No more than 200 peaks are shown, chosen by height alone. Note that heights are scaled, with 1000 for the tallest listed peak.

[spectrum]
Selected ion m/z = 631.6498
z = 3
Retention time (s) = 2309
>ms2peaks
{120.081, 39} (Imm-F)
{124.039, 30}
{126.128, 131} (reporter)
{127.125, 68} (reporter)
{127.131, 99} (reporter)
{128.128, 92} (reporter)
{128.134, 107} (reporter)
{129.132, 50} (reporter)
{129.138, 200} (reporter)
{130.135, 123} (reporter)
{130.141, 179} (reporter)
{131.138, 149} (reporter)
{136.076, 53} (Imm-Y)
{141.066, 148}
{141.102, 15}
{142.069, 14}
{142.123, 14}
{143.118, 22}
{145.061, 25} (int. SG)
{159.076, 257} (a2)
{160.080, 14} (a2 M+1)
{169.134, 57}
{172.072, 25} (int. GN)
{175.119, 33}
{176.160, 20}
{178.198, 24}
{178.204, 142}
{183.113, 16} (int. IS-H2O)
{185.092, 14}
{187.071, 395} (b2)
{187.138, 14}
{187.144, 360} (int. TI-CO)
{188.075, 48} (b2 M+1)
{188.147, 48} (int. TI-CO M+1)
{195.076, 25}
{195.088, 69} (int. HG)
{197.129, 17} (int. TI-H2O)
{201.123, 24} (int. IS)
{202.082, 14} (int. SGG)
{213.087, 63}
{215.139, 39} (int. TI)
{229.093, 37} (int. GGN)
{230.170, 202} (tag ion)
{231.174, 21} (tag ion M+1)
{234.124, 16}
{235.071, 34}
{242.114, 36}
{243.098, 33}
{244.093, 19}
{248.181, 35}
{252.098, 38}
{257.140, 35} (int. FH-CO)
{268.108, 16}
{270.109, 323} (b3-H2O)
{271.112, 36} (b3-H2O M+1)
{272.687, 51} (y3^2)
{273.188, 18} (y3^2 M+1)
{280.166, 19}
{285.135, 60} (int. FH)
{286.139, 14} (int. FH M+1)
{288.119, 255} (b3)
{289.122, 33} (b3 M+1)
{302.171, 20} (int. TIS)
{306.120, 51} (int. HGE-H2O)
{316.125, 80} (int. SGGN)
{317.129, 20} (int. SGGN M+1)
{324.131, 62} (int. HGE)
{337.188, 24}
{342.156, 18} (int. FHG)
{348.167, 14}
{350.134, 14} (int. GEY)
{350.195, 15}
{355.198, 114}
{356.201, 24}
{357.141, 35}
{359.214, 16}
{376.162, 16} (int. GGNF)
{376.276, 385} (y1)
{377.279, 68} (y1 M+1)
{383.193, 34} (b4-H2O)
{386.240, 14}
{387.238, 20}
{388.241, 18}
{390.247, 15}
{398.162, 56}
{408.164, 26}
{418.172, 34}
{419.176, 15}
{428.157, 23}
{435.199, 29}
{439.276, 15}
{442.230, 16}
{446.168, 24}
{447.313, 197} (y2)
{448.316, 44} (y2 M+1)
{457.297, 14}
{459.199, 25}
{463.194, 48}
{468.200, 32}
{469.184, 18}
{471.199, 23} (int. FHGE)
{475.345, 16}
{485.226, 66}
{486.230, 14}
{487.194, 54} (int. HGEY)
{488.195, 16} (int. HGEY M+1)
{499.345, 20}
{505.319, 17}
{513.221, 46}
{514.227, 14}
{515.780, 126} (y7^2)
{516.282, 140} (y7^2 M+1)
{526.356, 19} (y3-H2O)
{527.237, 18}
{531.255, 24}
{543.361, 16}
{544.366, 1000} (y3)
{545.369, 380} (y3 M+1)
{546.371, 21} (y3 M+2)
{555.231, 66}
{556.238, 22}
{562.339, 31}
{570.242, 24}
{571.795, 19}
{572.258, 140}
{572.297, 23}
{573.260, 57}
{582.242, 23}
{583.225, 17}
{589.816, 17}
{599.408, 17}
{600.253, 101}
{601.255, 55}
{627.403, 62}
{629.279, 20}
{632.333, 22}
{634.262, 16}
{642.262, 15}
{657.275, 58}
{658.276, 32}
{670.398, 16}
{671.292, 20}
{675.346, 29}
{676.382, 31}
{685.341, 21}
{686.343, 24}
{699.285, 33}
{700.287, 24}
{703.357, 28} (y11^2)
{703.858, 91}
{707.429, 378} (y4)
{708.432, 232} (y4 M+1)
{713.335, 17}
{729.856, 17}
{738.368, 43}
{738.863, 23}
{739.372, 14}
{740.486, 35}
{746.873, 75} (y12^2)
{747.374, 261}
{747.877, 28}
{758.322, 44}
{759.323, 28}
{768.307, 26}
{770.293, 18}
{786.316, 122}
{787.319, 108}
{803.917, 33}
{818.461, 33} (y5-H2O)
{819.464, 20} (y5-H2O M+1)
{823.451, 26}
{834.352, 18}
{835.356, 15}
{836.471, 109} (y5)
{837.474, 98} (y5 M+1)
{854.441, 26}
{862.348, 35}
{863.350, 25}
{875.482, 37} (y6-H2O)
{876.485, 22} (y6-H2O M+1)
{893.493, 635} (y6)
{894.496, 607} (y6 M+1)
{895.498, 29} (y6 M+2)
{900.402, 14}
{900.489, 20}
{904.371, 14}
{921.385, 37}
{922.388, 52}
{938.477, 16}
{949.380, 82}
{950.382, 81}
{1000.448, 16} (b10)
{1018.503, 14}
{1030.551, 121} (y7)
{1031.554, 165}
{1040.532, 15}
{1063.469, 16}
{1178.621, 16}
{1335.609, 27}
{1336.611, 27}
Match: GETISGGNFHGEYPAK[TMT6plex], probability 99%
PTMs: a TMT 6/10/11-plex tag on K16
Precursor mass error: +0.4 ppm
Matched intensity: 67%
Bond coverage: 11 of 15

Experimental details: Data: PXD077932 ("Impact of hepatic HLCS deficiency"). The material is from Mus musculus. The sample: run type: fraction series; material: liver; genotype: Hlcs floxed; time: 24 h fasted; tmt mix: eGFP-injected control and iCre-injected Hlcs liver knockout; fraction: 12. Proteolysis was carried out with trypsin. Spectra from Orbitrap Fusion Lumos, fragmentation method HCD.